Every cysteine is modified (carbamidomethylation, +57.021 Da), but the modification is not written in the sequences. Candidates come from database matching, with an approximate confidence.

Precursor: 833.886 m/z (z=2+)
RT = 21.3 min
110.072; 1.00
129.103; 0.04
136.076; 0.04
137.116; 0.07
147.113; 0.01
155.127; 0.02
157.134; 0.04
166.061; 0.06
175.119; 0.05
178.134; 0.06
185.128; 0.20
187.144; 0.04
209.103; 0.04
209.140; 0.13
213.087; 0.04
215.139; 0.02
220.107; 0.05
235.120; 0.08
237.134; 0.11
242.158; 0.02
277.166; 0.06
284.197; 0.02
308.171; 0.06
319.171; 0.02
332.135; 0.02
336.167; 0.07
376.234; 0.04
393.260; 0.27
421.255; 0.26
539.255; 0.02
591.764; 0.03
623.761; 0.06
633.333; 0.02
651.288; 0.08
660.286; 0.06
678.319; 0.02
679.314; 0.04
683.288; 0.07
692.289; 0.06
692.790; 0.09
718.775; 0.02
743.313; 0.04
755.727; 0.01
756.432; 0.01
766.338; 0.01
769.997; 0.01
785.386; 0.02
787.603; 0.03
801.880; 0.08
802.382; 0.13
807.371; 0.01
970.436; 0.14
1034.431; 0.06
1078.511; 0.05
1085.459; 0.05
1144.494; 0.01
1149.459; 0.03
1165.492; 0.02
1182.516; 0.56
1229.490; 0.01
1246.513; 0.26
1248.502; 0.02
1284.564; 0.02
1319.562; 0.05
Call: IAVHPDYQGM(ox)GYGSR
Confidence: firm, 99%
Other candidates: none found
Modifications: oxidation on M10
Calculated mass: 1665.7569 Da
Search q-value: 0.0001
From protein: RNA cytidine acetyltransferase (NAT10, Q9H0A0)
Residues the ladder does not order: I1-A2, Y7-Q8, G9-M10, G11-Y12, G13-S14
Ion assignments: 175.119 y1; 319.171 y3; 539.255 y5; 743.313 y7; 1034.431 y9; 1149.459 y10; 1246.513 y11; 623.761 y11 2+; 692.289 y12 2+; 185.128 b2; 284.197 b3; 421.255 b4; 633.333 b6; 679.314 y7-CH4SO; 807.371 y8-CH4SO; 970.436 y9-CH4SO; 1085.459 y10-CH4SO; 1182.516 y11-CH4SO; 1229.490 y11-NH3; 591.764 y11-CH4SO 2+; 683.288 y12-H2O 2+; 157.134 a2; 393.260 a4; 801.880 precursor-CH4SO 2+; 209.140 int VH-CO; 213.087 int PD; 235.120 int HP; 237.134 int VH; 308.171 int AVH; 110.072 H immonium; 136.076 Y immonium; 692.790 y12 2+ isotope; 802.382 precursor-CH4SO 2+ isotope

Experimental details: Species sampled: Homo sapiens. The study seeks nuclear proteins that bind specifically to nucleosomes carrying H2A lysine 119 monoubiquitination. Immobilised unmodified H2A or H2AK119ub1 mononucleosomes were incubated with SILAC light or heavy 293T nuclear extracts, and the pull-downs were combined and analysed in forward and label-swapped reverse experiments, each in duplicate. Sample details: strain: HEK293T; material: nuclear extract pull-down; extract: mononucleosome pull-down, in-gel digest; bait: H2AK119ub1 mononucleosome and unmodified H2A mononucleosome mixed. The proteins were cleaved with trypsin. Instrument and fragmentation method: Q Exactive, HCD.